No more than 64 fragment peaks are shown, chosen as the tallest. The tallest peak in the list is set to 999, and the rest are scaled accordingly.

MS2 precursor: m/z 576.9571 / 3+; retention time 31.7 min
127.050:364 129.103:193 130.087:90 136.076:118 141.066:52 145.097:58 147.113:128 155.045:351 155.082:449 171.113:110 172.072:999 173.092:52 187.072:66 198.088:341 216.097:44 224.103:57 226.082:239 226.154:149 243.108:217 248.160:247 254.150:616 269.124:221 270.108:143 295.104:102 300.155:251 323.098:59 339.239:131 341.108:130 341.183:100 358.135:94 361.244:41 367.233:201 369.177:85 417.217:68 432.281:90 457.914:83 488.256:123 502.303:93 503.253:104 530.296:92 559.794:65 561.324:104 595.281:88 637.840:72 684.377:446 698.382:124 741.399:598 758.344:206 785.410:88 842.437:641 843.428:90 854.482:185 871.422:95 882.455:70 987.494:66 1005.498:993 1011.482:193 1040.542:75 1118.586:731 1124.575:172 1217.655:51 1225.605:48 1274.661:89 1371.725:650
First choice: GNADPGVLYGSHEAITK
Probability: 0.99
Next best: none close
Mods: none
Theoretical neutral mass: 1727.8479 Da
Error: +0.9 ppm
Matched intensity: 64%
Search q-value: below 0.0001
From protein: Uroporphyrinogen decarboxylase (SMACR_04821, A0A8S8ZYJ6)
Protein positions: 332-348
Measured neutral mass: 1727.849 Da
Peptide ends: one end was not made by the enzyme
Order taken from the database: G1-N2
Labelled peaks:
| m/z | ion |
|---|---|
| 129.103 | y1-18 |
| 130.087 | y1-17 |
| 136.076 | immonium Y |
| 147.113 | y1 |
| 155.045 | b2-17 |
| 155.082 | int. PG |
| 172.072 | b2 |
| 187.072 | int. AD |
| 226.082 | b3-17 |
| 243.108 | b3 |
| 248.160 | y2 |
| 254.150 | int. PGV |
| 270.108 | int. DPG |
| 341.108 | b4-17 |
| 341.183 | y6-17^2+ |
| 358.135 | b4 |
| 361.244 | y3 |
| 367.233 | int. PGVL |
| 369.177 | int. DPGV |
| 432.281 | y4 |
| 503.253 | y9^2+ |
| 530.296 | int. PGVLY |
| 559.794 | y10^2+ |
| 561.324 | y5 |
| 637.840 | y12^2+ |
| 698.382 | y6 |
| 785.410 | y7 |
| 842.437 | y8 |
| 987.494 | y9-18 |
| 1005.498 | y9 |
| 1118.586 | y10 |
| 1217.655 | y11 |
| 1371.725 | y13 |

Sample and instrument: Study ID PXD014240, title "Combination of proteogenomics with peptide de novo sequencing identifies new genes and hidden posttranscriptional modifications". Taxonomy: Sordaria macrospora. Sample details: strain: R19027 (wild type); genotype: wild type; genome: PRJNA391581; material: mycelium; time: 7 days; medium: BMM liquid medium; method: trypsin digestion, pH 8. The proteins were cleaved with trypsin.